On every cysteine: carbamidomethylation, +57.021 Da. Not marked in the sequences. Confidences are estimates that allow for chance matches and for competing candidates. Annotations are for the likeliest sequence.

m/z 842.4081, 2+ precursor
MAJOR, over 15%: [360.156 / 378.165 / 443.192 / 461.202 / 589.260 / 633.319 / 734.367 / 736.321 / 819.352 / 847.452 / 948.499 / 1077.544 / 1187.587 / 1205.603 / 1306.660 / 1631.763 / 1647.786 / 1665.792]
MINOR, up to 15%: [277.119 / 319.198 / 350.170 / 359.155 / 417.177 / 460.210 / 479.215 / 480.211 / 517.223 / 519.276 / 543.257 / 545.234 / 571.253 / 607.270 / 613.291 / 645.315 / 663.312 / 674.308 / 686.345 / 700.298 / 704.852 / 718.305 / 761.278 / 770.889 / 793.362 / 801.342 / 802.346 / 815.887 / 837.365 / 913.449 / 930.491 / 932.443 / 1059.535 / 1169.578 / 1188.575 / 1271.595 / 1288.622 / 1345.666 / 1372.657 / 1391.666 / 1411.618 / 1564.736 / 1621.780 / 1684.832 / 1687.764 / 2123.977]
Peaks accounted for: 277.119 -> b2+, 319.198 -> y3+, 350.170 -> a3+, 359.155 -> internal TQE, 360.156 -> b3-H2O+, 378.165 -> b3+, 461.202 -> b4-H2O+, 479.215 -> b4+, 519.276 -> y5+, 589.260 -> b5-H2O+, 607.270 -> b5+, 633.319 -> y6+, 645.315 -> y12-NH3++, 718.305 -> b6-H2O+, 734.367 -> y7+, 736.321 -> b6+, 819.352 -> b7-H2O+, 837.365 -> b7+, 847.452 -> y8+, 930.491 -> y9-H2O+, 932.443 -> b8-H2O+, 948.499 -> y9+, 1059.535 -> y10-H2O+, 1077.544 -> y10+, 1187.587 -> y11-H2O+, 1188.575 -> y11-NH3+, 1205.603 -> y11+, 1306.660 -> y12+
Proposed peptide: (fo)-TFTTQETITNAETAK
Confidence: 90%
PTMs: formylation on the N-terminus; Calculated monoisotopic mass: 1682.7999 Da; Precursor mass error: +1.0 ppm; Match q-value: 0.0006; Measured neutral mass: 1682.802 Da; Order taken from the database: T1-F2, A11-E12, T13-K15

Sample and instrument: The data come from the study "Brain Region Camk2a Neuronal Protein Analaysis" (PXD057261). Origin (species): Mus musculus. The sample: extract: BONCAT-labelled protein enrichment (DBCO beads). Digestion of the proteins employed trypsin. Note that the instrument was timsTOF Pro.